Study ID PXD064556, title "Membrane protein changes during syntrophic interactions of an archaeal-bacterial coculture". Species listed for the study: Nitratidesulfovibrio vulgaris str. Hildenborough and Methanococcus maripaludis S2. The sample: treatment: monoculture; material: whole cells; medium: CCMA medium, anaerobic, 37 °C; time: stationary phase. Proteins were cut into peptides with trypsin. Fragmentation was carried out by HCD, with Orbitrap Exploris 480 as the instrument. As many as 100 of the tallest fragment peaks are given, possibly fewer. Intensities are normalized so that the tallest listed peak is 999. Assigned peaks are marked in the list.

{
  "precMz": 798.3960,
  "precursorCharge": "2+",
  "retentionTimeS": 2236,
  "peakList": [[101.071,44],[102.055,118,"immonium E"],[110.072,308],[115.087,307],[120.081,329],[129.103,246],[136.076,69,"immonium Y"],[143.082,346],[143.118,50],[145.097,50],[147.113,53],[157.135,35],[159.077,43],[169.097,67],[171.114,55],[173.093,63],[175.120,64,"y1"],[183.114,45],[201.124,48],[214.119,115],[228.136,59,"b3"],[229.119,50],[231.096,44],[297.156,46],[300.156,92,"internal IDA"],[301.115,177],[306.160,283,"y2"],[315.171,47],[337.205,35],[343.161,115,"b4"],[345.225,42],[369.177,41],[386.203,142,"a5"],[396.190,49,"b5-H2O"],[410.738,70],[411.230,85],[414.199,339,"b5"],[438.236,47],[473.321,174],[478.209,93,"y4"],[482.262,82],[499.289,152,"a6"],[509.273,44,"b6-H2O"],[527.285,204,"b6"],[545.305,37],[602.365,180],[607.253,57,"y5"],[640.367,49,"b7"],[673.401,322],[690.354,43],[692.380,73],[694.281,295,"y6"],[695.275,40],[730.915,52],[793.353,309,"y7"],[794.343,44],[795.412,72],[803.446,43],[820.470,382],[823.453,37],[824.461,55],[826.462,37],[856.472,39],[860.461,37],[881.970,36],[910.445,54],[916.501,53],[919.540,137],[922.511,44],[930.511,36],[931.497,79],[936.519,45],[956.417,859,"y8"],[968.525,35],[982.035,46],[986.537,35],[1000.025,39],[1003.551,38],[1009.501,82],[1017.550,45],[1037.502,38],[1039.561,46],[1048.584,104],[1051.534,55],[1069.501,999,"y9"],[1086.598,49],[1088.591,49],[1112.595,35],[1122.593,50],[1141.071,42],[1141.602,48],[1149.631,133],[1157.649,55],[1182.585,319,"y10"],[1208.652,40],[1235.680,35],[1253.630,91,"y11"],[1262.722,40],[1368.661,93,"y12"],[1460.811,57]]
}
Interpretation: GGIDAIIYVSEGDMR (99%)
Formula: C68H110N18O24S; Share of listed intensity explained: 44%; Bonds covered: 11 of 14; Source protein: Replication factor C small subunit (rfcS, Q6M044); Location: 182-196; Species: Methanococcus maripaludis; Precursor neutral mass: 1594.777 Da